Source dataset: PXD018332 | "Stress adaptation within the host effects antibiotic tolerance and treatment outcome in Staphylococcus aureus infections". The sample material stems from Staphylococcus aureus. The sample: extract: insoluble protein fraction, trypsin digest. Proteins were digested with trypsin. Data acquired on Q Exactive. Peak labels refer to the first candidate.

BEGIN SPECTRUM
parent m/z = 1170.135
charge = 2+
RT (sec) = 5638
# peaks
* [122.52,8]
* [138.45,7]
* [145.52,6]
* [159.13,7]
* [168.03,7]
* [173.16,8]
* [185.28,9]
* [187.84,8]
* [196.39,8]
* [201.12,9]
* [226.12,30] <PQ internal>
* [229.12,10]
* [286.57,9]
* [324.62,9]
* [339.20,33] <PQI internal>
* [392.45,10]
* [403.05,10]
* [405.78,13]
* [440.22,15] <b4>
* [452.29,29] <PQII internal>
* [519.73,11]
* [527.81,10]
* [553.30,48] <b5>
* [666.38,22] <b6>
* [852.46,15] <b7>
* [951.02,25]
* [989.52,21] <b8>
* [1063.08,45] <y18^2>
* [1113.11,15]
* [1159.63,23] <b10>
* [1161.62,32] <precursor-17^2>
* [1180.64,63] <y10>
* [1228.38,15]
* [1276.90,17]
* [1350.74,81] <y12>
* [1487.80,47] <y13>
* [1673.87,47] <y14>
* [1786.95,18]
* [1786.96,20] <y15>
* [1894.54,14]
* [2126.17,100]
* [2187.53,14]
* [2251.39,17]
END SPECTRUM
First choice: DVPQIIWHGLPLTEAFLFSR
Confidence: 0.90
Not ruled out: none close
PTMs: none | Elemental formula: C112H167N27O28 | Theoretical neutral mass: 2338.2474 Da | Intensity explained: 59% | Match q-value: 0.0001 | Organism: Staphylococcus aureus | Precursor neutral mass: 2338.255 Da | Residues the ladder does not order: D1-V2, P3-Q4, G9-L10, P11-R20